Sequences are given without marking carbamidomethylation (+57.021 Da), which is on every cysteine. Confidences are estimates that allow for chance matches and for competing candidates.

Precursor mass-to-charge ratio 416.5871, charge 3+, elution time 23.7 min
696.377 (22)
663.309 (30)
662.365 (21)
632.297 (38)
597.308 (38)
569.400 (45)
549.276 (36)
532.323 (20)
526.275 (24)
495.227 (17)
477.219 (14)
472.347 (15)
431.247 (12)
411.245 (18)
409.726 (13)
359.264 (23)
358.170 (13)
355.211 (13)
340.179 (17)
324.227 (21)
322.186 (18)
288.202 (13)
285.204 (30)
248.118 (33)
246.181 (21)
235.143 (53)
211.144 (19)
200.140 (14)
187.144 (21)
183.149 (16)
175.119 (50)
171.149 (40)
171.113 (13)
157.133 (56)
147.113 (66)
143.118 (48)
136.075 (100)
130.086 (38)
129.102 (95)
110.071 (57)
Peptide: ALHGGKDPLLVK
P(correct): 99%
Share of listed intensity explained: 42%
Cleavages seen: 7 of 11
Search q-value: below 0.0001
Stretches of unproven order: A1-L2, G4-D7
Matched peaks:
110.071  imm H
129.102  y1-H2O
130.086  y1-NH3
147.113  y1
157.133  a2
246.181  y2
285.204  y5++
322.186  b3
324.227  internal-PLL
340.179  b7++
355.211  y10+++
358.170  internal-GGKD
359.264  y3
472.347  y4
569.400  y5
Probably co-isolated: YVGSM[Oxidation]VADVHR (3+, m/z 417.20): y1 175.119, y3 411.245, y4 526.275, y5 597.308, y6 696.377

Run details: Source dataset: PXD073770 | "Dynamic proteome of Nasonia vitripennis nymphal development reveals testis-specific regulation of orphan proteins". The sample comes from Nasonia vitripennis. Cleavage enzyme: trypsin. The peptides were measured on Q Exactive HF.